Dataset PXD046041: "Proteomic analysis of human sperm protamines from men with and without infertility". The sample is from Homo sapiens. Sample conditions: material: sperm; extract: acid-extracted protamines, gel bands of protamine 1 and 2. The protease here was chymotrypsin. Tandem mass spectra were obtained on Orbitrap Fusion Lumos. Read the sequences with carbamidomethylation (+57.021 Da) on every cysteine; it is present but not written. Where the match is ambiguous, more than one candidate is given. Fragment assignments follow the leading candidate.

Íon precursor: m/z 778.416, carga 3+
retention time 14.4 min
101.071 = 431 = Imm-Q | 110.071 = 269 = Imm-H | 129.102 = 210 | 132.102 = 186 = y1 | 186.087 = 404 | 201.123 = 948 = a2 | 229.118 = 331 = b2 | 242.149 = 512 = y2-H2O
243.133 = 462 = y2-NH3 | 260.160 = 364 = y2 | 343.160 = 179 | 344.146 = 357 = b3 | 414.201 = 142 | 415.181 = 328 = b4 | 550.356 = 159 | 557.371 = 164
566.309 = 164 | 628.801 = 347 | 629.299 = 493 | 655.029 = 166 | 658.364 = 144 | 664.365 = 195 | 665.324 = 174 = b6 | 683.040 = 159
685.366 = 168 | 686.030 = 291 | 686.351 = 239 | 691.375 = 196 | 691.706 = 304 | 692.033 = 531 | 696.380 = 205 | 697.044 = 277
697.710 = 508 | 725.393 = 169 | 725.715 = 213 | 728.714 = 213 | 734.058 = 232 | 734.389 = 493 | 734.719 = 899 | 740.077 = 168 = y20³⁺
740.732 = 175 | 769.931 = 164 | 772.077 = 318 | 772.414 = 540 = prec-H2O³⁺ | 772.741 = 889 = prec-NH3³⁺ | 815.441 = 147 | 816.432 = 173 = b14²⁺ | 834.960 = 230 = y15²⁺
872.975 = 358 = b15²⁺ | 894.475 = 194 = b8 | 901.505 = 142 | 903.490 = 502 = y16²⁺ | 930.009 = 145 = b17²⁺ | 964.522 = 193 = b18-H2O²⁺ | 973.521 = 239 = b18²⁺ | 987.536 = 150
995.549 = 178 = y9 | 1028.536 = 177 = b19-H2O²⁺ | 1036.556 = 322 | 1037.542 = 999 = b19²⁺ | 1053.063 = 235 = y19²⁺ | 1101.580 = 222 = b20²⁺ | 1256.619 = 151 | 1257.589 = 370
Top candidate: DLN(deam)ALHKTTKSQRHLGGSQQL
Probability: 98%
PTMs: deamidation on N3
Calculated monoisotopic mass: 2332.2248 Da
Protein match: Semenogelin-1 (SEMG1, P04279)
Protein's organism: Homo sapiens